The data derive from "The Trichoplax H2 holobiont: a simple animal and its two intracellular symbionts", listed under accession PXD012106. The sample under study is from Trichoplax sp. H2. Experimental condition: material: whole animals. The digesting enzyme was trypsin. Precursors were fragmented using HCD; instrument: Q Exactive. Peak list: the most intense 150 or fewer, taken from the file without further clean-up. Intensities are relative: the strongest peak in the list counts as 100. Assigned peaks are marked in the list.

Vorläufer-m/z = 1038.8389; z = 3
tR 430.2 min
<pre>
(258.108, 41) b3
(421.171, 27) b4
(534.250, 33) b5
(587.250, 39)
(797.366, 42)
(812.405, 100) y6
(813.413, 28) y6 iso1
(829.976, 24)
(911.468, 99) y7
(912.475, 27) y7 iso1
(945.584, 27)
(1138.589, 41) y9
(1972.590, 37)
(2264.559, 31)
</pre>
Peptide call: DAAYLVNM[+15.9949]DDPEVLEVWNLVFTQFNR
Confidence: 0.60
Neutral mass: 3113.495 Da